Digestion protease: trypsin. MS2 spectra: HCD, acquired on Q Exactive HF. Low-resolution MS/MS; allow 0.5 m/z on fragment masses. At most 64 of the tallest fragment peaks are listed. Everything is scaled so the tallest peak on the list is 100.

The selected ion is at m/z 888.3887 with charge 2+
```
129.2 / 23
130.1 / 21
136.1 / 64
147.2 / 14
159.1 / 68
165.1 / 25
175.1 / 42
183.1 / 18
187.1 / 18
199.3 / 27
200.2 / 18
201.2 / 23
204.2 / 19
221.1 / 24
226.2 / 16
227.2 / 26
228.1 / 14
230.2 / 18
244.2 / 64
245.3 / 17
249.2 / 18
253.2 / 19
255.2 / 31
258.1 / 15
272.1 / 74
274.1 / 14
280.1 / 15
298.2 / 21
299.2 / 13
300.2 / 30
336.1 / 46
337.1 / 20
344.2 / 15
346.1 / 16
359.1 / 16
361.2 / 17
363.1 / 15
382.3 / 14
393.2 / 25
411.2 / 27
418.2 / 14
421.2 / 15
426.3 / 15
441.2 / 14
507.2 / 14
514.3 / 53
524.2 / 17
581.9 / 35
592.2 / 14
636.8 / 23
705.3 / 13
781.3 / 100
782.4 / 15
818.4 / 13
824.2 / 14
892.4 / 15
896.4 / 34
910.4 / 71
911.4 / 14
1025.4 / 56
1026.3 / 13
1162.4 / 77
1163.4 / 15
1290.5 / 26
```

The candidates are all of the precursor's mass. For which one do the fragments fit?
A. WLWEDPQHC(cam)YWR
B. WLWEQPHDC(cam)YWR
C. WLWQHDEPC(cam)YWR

Candidate C: WLWQHDEPC(cam)YWR. Matched b and y ions stand at 5 for A, 5 for B and 10 for C.

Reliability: firm
Fragment ions:
m/z 136.1: imm. Y
m/z 175.1: y1
m/z 272.1: a2
m/z 300.2: b2
m/z 344.2: y2-NH3
m/z 361.2: y2
m/z 507.2: y3-NH3
m/z 524.2: y3
m/z 581.9: y8²⁺
m/z 781.3: y5
m/z 782.4: y5 isotope
m/z 892.4: y6-H2O
m/z 910.4: y6
m/z 911.4: y6 isotope
m/z 1025.4: y7
m/z 1026.3: y7 isotope
m/z 1162.4: y8
m/z 1163.4: y8 isotope
m/z 1290.5: y9